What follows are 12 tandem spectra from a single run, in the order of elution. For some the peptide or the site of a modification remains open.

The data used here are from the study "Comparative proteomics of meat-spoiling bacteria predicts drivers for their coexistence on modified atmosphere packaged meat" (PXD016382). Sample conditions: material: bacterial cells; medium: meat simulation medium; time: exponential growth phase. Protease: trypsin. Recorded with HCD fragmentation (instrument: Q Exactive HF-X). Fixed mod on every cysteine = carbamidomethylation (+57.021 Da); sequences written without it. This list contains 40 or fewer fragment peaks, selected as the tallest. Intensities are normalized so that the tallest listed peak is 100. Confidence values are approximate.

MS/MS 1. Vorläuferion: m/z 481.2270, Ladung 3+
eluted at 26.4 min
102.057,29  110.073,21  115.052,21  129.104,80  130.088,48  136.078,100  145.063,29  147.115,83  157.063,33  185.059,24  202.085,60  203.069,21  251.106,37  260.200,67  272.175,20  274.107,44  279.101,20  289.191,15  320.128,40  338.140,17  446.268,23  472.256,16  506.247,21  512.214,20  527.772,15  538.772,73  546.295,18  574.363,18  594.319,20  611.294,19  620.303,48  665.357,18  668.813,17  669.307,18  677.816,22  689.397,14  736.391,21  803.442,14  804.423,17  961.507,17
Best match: SN[+0.9840]YDGTNDKGEIK
Confidence: 95%
Runners-up: SNYDGTNDKGEIK with an M+1 precursor (prob. 5%)
The 1 Da shift has two readings: isotope or deamidation.
Matched intensity: 69%
Neutral mass: 1440.659 Da
Ion assignments, assuming the first:
* 136.078 = immonium Y
* 147.115 = y1
* 129.104 = y1-H2O
* 538.772 = y10 2+
* 260.200 = y2
* 130.088 = y1-NH3
* 620.303 = y11 2+
* 274.107 = internal-DGT
* 251.106 = internal-N[+0.9840]Y-CO
* 102.057 = immonium E
* 185.059 = b2-H2O
* 446.268 = y4
* 677.816 = y12 2+
* 203.069 = b2
* 279.101 = internal-N[+0.9840]Y
* 611.294 = y11-H2O 2+
* 669.307 = y12-NH3 2+
* 574.363 = y5
* 338.140 = a3
* 668.813 = y12-H2O 2+
* 961.507 = y9
* 472.256 = y9-H2O 2+
* 803.442 = y7
* 689.397 = y6

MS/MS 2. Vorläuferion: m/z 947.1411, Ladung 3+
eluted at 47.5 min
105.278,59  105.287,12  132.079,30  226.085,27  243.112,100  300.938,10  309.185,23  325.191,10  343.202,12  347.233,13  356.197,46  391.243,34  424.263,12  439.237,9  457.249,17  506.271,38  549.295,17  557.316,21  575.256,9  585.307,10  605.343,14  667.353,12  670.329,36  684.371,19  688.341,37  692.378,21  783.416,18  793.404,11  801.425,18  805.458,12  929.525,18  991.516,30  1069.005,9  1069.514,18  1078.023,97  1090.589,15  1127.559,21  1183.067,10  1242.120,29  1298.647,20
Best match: NQLTQVPAGNHEEAMQVSNQISDSLK with an M+1 precursor
Confidence: 90%
Matched intensity: 56%
Neutral mass: 2838.401 Da (M+1 peak)
Ion assignments:
* 243.112 = b2
* 1078.023 = y20 2+
* 356.197 = b3
* 991.516 = y9
* 1242.120 = y23 2+
* 226.085 = b2-NH3
* 1127.559 = y21 2+
* 1298.647 = y24 2+
* 684.371 = b6
* 1069.514 = y20-NH3 2+
* 457.249 = b4
* 549.295 = y5
* 1090.589 = y10
* 347.233 = y3
* 343.202 = internal-QLT
* 667.353 = b6-NH3
* 1183.067 = y22-NH3 2+
* 325.191 = internal-QVP
* 585.307 = b5
* 439.237 = b4-H2O
* 1069.005 = y20-H2O 2+

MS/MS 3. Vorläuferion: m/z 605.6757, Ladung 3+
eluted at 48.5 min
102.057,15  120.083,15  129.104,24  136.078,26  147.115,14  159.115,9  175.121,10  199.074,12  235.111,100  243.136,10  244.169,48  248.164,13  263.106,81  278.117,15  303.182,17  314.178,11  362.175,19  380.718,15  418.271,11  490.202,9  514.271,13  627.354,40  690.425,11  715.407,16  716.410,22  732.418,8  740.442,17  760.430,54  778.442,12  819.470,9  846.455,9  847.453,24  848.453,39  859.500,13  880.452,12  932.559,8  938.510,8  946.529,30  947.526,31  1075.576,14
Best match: ANKAELIESVAT[-18.0106]STGLTK
Confidence: 35%
Runners-up: ANKAELIESVATST[-18.0106]GLTK (prob. 35%); ANKAELIESVATS[-18.0106]TGLTK (prob. 20%)
The site of the modification is ambiguous.
Neutral mass: 1814.005 Da
Ion assignments, assuming the first:
* 760.430 = y8
* 627.354 = b6
* 947.526 = y10 iso1
* 946.529 = y10
* 129.104 = y1-H2O
* 740.442 = b7
* 380.718 = y8 2+
* 102.057 = immonium E
* 147.115 = y1
* 1075.576 = y11
* 514.271 = b5
* 248.164 = y2
* 859.500 = y9
* 418.271 = y4
* 314.178 = b6 2+
* 938.510 = b9-H2O

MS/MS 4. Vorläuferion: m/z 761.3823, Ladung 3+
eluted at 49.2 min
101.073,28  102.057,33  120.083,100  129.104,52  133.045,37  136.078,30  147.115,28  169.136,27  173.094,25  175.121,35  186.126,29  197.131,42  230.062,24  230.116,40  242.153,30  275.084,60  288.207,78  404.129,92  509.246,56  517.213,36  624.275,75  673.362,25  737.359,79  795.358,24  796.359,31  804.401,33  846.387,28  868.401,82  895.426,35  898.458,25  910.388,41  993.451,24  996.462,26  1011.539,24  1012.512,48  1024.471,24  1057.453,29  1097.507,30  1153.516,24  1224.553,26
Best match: CNELGKPVITATQMLDSM[+15.9949]QK with an M+2 precursor
Confidence: 99%
Matched intensity: 61%
Neutral mass: 2281.125 Da (M+2 peak)
Ion assignments:
* 404.129 = b3
* 868.401 = y7
* 737.359 = y6
* 624.275 = y5
* 275.084 = b2
* 509.246 = y4
* 129.104 = y1-H2O
* 197.131 = internal-PV
* 230.116 = internal-TQ
* 133.045 = a1
* 517.213 = b4
* 804.401 = y7-CH4SO
* 102.057 = immonium E
* 1097.507 = y9
* 186.126 = internal-GK
* 101.073 = immonium Q
* 147.115 = y1
* 169.136 = internal-PV-CO
* 996.462 = y8
* 173.094 = internal-TA
* 898.458 = b8
* 673.362 = y6-CH4SO
* 1011.539 = b9

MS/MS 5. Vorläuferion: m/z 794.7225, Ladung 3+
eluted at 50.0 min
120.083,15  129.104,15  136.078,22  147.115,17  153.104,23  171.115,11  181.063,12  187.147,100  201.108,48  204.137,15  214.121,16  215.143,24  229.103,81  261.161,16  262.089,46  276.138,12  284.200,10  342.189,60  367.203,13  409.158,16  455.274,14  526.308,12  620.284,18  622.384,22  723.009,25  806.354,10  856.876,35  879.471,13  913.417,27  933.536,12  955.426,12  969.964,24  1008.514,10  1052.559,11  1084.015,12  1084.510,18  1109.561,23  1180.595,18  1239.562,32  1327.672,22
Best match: TIPMIITNEEPNEHYMTYGK with an M+1 precursor
Confidence: 90%
Matched intensity: 52%
Neutral mass: 2381.146 Da (M+1 peak)
Ion assignments:
* 187.147 = a2
* 342.189 = internal-IPM
* 856.876 = y14 2+
* 1239.562 = y10
* 913.417 = y15 2+
* 723.009 = y18 3+
* 969.964 = y16 2+
* 215.143 = b2
* 136.078 = immonium Y
* 620.284 = y10 2+
* 1084.510 = y18 2+ iso1
* 147.115 = y1
* 204.137 = y2
* 129.104 = y1-H2O
* 455.274 = internal-IPMI
* 367.203 = y3
* 1084.015 = y18 2+
* 806.354 = y13 2+
* 284.200 = a3

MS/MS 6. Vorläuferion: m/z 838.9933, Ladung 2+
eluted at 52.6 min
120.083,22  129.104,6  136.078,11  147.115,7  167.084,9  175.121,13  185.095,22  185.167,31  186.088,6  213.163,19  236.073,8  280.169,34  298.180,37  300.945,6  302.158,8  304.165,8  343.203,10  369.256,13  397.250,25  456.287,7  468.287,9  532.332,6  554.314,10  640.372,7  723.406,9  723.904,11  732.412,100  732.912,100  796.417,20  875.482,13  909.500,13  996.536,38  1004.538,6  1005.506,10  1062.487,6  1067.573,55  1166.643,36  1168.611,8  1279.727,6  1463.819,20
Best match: IVPSIVASINQHLER with an M+1 precursor
Confidence: 99%
Matched intensity: 82%
Neutral mass: 1675.972 Da (M+1 peak)
Ion assignments:
* 732.912 = y13 2+ iso1
* 732.412 = y13 2+
* 1067.573 = y9
* 996.536 = y8
* 298.180 = internal-PSI
* 1166.643 = y10
* 280.169 = internal-PSI-H2O
* 185.167 = a2
* 397.250 = b4
* 185.095 = internal-PS
* 796.417 = y6
* 1463.819 = y13
* 213.163 = b2
* 369.256 = a4
* 175.121 = y1
* 909.500 = y7
* 723.904 = y13-NH3 2+
* 554.314 = y4
* 468.287 = internal-PSIVA
* 167.084 = internal-PS-H2O
* 723.406 = y13-H2O 2+
* 304.165 = y2
* 640.372 = y11 2+
* 1279.727 = y11

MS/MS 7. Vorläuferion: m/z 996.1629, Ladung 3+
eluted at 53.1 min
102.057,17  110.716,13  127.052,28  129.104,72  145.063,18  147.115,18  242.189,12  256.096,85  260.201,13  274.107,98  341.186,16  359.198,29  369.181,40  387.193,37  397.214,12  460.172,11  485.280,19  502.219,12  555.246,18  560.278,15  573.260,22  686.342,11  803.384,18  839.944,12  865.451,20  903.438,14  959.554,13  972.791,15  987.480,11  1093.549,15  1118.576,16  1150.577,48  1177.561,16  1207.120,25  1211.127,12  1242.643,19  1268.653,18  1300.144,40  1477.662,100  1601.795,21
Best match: GSEIDAINDNAGVKPVEVTDDM[+15.9949]YYLLK with an M+1 precursor
Confidence: 90%
Matched intensity: 72%
Neutral mass: 2985.467 Da (M+1 peak)
Ion assignments:
* 274.107 = b3
* 256.096 = b3-H2O
* 129.104 = y1-H2O
* 1150.577 = y20 2+
* 1300.144 = y23 2+
* 369.181 = b4-H2O
* 387.193 = b4
* 359.198 = a4
* 127.052 = b2-H2O
* 1207.120 = y21 2+
* 573.260 = b6
* 1601.795 = y13
* 865.451 = y14 2+
* 1242.643 = y22 2+
* 555.246 = b6-H2O
* 145.063 = b2
* 147.115 = y1
* 102.057 = immonium E
* 1118.576 = y20-CH4SO 2+
* 1177.561 = y9
* 1093.549 = y19 2+
* 260.201 = y2
* 502.219 = b5
* 242.189 = y2-H2O
* 686.342 = b7

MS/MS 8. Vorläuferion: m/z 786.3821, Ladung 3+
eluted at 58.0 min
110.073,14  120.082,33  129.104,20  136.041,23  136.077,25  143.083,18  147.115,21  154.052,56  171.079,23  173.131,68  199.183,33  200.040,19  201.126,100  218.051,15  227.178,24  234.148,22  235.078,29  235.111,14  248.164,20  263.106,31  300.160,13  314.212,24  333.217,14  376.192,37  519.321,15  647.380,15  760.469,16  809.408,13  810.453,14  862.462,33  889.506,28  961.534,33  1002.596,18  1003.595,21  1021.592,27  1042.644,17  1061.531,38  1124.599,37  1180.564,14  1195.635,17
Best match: SM[+15.9949]GGMVAYHLLENQLDDAFTK with an M+1 precursor
Confidence: 90%
Matched intensity: 24%
Neutral mass: 2356.124 Da (M+1 peak)
Ion assignments:
* 1061.531 = y19 2+
* 120.082 = immonium F
* 235.078 = b2
* 136.077 = immonium Y
* 171.079 = b2-CH4SO
* 147.115 = y1
* 129.104 = y1-H2O
* 248.164 = y2
* 110.073 = immonium H
* 1180.564 = y10
* 809.408 = y7

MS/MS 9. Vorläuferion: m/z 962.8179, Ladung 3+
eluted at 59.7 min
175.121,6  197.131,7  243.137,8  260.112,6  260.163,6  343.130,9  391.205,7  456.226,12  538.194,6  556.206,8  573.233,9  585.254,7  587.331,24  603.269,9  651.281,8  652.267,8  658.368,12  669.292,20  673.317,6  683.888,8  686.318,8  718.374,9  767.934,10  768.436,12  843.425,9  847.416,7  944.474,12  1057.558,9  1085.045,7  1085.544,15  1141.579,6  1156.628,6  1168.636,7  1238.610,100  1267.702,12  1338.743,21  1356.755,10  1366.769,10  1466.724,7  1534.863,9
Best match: DGSTLEISSTDEDPAPIVLTGITEHMR with an M+2 precursor
Confidence: 90%
Matched intensity: 32%
Neutral mass: 2885.432 Da (M+2 peak)
Ion assignments:
* 1085.544 = y20 2+ iso1
* 768.436 = y14 2+ iso1
* 944.474 = y8
* 1366.769 = y12
* 767.934 = y14 2+
* 603.269 = b6
* 343.130 = b4-H2O
* 843.425 = y7
* 1057.558 = y9
* 1534.863 = y14
* 683.888 = y12 2+
* 1085.045 = y20 2+
* 585.254 = b6-H2O
* 673.317 = y5
* 1156.628 = y10
* 175.121 = y1
* 1141.579 = y21 2+

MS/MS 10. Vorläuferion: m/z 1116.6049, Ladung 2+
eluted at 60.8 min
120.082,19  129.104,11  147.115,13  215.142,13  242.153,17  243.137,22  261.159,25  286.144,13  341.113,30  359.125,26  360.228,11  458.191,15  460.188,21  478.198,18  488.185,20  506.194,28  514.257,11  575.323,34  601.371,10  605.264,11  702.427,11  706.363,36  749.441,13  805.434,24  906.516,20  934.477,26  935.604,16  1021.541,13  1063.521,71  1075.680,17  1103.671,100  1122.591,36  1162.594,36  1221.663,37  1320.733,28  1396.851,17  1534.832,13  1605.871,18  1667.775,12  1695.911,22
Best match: ELLN[+0.9840]GVADVVVTDGFTGNAVLK
Confidence: 95%
Matched intensity: 30%
Neutral mass: 2231.195 Da
Ion assignments:
* 1221.663 = y12
* 1122.591 = y11
* 1320.733 = y13
* 243.137 = b2
* 906.516 = y9
* 120.082 = immonium F
* 1605.871 = y16
* 1021.541 = y10
* 1534.832 = y15
* 215.142 = a2
* 147.115 = y1
* 286.144 = internal-LN[+0.9840]G
* 702.427 = y7
* 129.104 = y1-H2O
* 601.371 = y6

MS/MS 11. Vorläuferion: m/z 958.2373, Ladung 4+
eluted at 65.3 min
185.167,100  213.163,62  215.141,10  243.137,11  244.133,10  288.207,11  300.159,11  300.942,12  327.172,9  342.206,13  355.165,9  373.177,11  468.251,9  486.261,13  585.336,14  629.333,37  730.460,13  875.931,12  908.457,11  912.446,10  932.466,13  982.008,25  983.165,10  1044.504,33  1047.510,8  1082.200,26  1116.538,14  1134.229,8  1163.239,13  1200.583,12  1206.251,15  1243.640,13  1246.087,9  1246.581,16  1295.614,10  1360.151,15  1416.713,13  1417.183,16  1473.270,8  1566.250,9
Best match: VIESGVLGEILEVEMHYDYFRPEVPESVTNYSK with an M+1 precursor
Confidence: 90%
Matched intensity: 65%
Neutral mass: 3828.920 Da (M+1 peak)
Ion assignments:
* 185.167 = a2
* 213.163 = b2
* 1044.504 = y26 3+
* 1082.200 = y27 3+
* 1246.581 = y20 2+ iso1
* 1206.251 = y31 3+
* 1360.151 = y22 2+
* 585.336 = b6
* 342.206 = b3
* 1163.239 = y30 3+
* 486.261 = b5
* 300.159 = internal-LGE
* 373.177 = internal-ESGV
* 908.457 = y15 2+
* 243.137 = internal-IE
* 1295.614 = y21 2+
* 244.133 = internal-SGV
* 215.141 = internal-IE-CO
* 1246.087 = y20 2+
* 468.251 = b5-H2O
* 1566.250 = y26 2+
* 1134.229 = y29 3+
* 1047.510 = y17 2+

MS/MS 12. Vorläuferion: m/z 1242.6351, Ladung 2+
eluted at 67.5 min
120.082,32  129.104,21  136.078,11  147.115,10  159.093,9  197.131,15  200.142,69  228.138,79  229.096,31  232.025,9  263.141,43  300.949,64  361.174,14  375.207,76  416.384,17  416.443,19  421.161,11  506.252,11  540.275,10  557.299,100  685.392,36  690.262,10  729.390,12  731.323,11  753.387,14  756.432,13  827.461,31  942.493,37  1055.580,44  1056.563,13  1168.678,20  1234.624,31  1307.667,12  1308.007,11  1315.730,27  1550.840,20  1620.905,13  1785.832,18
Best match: NIFMNQDASFFILDAAKPVLND with an M+1 precursor
Confidence: 95%
Matched intensity: 62%
Neutral mass: 2483.256 Da (M+1 peak)
Ion assignments:
* 557.299 = y5
* 228.138 = b2
* 375.207 = b3
* 200.142 = a2
* 1055.580 = y10
* 942.493 = y9
* 685.392 = y6
* 120.082 = immonium F
* 827.461 = y8
* 1315.730 = y12
* 1168.678 = y11
* 197.131 = internal-PV
* 361.174 = y3
* 756.432 = y7
* 1620.905 = y15
* 506.252 = b4
* 731.323 = b6-NH3
* 540.275 = y5-NH3